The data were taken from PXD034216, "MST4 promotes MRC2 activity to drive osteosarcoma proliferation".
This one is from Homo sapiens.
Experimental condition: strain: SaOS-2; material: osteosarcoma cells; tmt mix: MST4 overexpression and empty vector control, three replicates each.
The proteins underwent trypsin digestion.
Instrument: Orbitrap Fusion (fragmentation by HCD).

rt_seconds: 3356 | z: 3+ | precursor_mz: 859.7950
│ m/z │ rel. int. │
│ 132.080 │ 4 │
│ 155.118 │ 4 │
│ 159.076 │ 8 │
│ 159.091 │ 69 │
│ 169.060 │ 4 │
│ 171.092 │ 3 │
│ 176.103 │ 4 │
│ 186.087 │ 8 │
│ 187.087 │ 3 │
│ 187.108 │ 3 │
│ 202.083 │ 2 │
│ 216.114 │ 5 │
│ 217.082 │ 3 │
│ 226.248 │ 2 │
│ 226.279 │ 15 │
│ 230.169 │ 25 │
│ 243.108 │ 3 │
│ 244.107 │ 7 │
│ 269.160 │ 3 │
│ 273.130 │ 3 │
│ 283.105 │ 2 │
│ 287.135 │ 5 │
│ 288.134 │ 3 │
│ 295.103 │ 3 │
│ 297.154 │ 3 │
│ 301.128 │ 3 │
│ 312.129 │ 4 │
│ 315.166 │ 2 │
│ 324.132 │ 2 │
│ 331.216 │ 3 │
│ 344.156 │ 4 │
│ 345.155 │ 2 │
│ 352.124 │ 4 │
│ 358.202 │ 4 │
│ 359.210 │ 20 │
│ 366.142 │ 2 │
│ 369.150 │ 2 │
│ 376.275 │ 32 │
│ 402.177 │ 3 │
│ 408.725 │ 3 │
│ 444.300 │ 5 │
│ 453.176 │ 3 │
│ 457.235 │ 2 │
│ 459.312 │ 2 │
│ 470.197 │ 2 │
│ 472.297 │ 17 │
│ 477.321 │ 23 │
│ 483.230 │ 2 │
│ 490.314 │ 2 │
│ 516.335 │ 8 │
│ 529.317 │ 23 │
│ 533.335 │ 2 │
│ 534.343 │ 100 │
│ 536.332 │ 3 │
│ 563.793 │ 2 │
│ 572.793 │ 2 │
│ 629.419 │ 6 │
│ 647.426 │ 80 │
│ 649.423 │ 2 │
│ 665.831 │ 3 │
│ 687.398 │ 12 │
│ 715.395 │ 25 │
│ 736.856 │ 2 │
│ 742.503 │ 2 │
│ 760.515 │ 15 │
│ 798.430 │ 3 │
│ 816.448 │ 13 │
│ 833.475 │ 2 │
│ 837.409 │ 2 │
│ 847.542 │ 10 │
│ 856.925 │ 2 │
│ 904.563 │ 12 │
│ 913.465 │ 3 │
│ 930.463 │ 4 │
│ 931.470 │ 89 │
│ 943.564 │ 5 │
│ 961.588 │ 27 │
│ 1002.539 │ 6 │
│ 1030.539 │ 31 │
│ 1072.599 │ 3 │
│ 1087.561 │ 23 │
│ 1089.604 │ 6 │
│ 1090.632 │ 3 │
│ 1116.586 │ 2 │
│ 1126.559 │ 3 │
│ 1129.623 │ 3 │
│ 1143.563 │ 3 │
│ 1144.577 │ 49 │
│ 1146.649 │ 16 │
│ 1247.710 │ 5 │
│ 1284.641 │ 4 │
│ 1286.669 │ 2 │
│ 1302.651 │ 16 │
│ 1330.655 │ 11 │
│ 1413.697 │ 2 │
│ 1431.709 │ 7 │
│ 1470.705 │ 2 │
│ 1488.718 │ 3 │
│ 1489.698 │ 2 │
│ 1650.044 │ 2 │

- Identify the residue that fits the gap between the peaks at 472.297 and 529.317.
  The gap is 57.020, which matches glycine (G), residue mass 57.021.

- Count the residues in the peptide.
  The peptide is 21 residues long.

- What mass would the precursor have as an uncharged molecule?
  2576.363 Da, where the mass equals 3 times (m/z − 1.00728).

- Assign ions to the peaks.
  int TG: 159.076
imm(W): 159.091
int GQ: 186.087
int GGS: 202.083
int GW-CO: 216.114
int TD: 217.082
cleaved tag: 230.169
int GQG: 243.108
int GW: 244.107
int TGQ: 287.135
int WT: 288.134
int GGW: 301.128
int GGSI: 315.166
a1: 331.216
int TGQG: 344.156
int GWT: 345.155
b1: 359.210
y1: 376.275
int GGWT: 402.177
a2: 444.300
y2-H2O: 459.312
b2: 472.297
y2: 477.321
y3-H2O: 516.335
b3: 529.317
y3: 534.343
y4-H2O: 629.419
y4: 647.426
a4: 687.398
b4: 715.395
y5-H2O: 742.503
y5: 760.515
b5-H2O: 798.430
b5: 816.448
y6: 847.542
y7: 904.563
b6-H2O: 913.465
b6: 931.470
y8-H2O: 943.564
y8: 961.588
a7: 1002.539
b7: 1030.539
b8: 1087.561
a9: 1116.586
b9-H2O: 1126.559
y10-NH3: 1129.623
b9: 1144.577
y11: 1247.710
b10: 1330.655
b11-H2O: 1413.697
b11: 1431.709
b12-H2O: 1470.705
b12: 1488.718

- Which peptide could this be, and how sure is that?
  [TMT6plex]-EIGWTDVGGWTGQGGSILGTK[TMT6plex] (very high)

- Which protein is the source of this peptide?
  ATP-dependent 6-phosphofructokinase, platelet type (PFKP, Q01813), residues 460 to 480.

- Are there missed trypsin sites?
  None present.

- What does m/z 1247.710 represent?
  The m/z 1247.710 peak is y11, meaning the last 11 residues (TGQGGSILGTK), charge 1+.